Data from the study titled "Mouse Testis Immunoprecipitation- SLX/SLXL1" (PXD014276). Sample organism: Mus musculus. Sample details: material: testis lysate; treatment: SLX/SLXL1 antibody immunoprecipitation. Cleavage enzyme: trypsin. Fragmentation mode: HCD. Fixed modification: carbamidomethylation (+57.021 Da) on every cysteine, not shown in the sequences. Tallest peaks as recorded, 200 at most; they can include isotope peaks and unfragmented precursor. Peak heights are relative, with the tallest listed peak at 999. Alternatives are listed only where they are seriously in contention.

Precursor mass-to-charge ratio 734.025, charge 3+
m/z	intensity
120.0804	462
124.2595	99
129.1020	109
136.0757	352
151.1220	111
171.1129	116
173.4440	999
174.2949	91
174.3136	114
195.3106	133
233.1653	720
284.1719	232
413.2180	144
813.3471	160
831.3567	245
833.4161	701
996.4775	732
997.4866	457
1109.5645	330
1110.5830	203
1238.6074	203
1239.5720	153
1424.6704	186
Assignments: 996.48 y8, 233.17 a2, 833.42 y7, 120.08 immonium F, 997.49 y8 M+1, 136.08 immonium Y, 1109.56 y9, 284.17 y2, 1238.61 y10, 1424.67 b12, 413.22 y3, 129.10 y1-H2O
Sequence: IFPTSETWEIYGSYLEHK
Assignment confidence: high, 90%
Competing matches: -
Molecular formula: C104H146N22O31
Calculated monoisotopic mass: 2199.0524 Da
Intensity explained: 66%
Source protein: Tubulin polyglutamylase TTLL5 (Ttll5, Q8CHB8)
Location: 485-502
Organism: Mus musculus
Neutral mass: 2199.053 Da
Order not fixed by the main ion series: I1-W8, S13-L15, H17-K18